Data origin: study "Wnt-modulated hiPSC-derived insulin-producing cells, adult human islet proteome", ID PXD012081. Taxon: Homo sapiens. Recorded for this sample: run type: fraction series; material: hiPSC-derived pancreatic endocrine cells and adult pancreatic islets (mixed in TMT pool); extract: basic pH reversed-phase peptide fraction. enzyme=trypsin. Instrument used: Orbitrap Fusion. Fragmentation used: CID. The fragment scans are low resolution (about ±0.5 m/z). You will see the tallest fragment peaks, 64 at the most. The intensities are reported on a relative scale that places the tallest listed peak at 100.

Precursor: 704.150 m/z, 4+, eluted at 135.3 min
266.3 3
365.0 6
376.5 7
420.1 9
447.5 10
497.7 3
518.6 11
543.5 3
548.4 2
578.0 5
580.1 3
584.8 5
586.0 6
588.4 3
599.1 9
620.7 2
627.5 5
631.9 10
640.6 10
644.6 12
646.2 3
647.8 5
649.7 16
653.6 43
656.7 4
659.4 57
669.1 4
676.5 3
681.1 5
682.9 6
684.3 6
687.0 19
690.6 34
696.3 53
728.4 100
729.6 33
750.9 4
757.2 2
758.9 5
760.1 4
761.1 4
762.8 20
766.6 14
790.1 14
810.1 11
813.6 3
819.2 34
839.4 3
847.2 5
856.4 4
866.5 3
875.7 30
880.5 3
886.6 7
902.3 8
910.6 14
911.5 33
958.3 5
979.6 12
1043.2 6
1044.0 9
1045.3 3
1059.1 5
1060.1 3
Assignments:
y1: 376.5
y2: 447.5
y3: 518.6
b3: 543.5
b9++: 599.1
b10-H2O++: 640.6
b10++: 649.7
b16+++: 653.6
b17+++: 696.3
y5: 728.4
y5 iso1: 729.6
b12++: 762.8
b20+++: 790.1
b13++: 819.2
b14++: 875.7
b15-H2O++: 902.3
b15++: 911.5
b16++: 979.6
b17++: 1044.0
Interpretation: [TMT6plex]-ALEGC[Carbamidomethyl]SPDHTIILLAHQPLAAK[TMT6plex], 99%
PTMs: a TMT 6/10/11-plex tag on the N-terminus, carbamidomethylation on C5 and a TMT 6/10/11-plex tag on K22
Chemical formula: C120[13C]8H211N31[15N]2O35S
Theoretical neutral mass: 2812.5675 Da
Intensity explained: 58%
Backbone bonds with an ion: 12 of 21
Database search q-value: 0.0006
Protein match: Transmembrane protein with metallophosphoesterase domain (TMPPE, Q6ZT21)
Position in protein: 354-375
Residues the ladder does not order: A1-E3, G4-H9, P18-L19